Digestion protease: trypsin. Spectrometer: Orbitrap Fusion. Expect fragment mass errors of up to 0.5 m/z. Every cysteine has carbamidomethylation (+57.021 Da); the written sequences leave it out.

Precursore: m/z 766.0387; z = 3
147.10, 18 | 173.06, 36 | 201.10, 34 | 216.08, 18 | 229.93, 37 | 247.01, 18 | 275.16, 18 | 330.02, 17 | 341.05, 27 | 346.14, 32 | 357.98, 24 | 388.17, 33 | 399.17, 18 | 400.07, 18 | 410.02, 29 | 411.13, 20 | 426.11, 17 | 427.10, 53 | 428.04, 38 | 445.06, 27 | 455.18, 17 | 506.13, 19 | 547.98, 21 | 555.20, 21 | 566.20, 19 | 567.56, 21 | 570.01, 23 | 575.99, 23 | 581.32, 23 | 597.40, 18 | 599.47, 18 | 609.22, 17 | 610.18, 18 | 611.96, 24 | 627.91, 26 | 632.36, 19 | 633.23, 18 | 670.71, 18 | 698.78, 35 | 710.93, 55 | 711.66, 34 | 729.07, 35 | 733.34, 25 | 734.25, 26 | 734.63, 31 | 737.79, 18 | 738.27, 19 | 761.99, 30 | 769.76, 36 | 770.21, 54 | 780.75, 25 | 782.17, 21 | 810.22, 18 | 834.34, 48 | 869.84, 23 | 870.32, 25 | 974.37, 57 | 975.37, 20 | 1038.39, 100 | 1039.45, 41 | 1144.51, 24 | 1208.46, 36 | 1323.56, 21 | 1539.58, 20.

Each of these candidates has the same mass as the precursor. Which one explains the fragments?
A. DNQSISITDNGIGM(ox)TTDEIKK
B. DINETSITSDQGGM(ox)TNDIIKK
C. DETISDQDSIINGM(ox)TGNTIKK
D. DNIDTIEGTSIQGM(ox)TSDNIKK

DNQSISITDNGIGM(ox)TTDEIKK (A). Matched fragment ions of the b and y series: 15 for A, 5 for B, 5 for C and 5 for D.

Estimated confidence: 0.99
Peak assignments: 1038.39: y9 | 974.37: b9 | 770.21: y14(2+) | 427.10: b4-H2O | 834.34: y7 | 1039.45: y9 13C | 229.93: b2 | 1208.46: y11 | 388.17: y3 | 445.06: b4 | 341.05: b3-NH3 | 733.34: y6 | 870.32: y16(2+) | 357.98: b3 | 575.99: y10(2+) | 782.17: b15(2+) | 975.37: b9 13C | 632.36: y5 | 275.16: y2 | 147.10: y1 | 330.02: a3